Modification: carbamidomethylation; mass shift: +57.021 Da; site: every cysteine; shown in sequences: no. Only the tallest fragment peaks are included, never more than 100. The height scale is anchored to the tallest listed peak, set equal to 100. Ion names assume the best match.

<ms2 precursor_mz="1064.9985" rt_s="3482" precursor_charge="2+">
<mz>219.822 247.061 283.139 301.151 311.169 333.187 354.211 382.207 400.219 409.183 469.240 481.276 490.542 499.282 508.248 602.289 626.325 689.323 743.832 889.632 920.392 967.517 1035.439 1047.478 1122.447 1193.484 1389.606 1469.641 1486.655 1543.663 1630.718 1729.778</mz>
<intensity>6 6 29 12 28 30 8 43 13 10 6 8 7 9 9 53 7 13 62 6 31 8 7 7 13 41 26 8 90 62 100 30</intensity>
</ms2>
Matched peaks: y(3) +SAR at 333.187, y(6) +PGD at 602.289, y(7) +S at 689.323, y(9) +CA at 920.392, y(11) +SD at 1122.447, y(12) +A at 1193.484, y(14) +PV at 1389.606, y(15) +P at 1486.655, y(15) 2+ at 743.832, y(17) +SG at 1630.718, y(18) +V at 1729.778, b(4) at 301.151, b(5) +V at 400.219, b(6) +V at 499.282, y(15)-NH3 at 1469.641, b(4)-H2O at 283.139, b(5)-H2O at 382.207, b(6)-H2O at 481.276
Peptide: AAASVVSGPPVASDCASPGDSAR
How sure: secure, 99%
Theoretical neutral mass: 2127.9855 Da
Precursor mass error: -1.4 ppm
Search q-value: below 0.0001
Source protein: Caskin-1 (Caskin1, Q6P9K8)
Location: 1347-1369
Taxon: Mus musculus
Observed mass: 2127.982 Da
Order not shown by the fragments: A1-S4, S7-G8, P10-V11, S13-D14, C15-A16, P18-D20, S21-R23

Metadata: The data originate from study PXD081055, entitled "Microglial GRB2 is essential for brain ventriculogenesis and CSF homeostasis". Species sampled: Mus musculus. Sample conditions: material: whole brain; genotype: microglia-specific Grb2 knockout (Cx3cr1-Cre Grb2 fl/fl); health: hydrocephalus. Protein digestion was performed with trypsin. Fragmentation by HCD; spectra measured on Q Exactive Plus.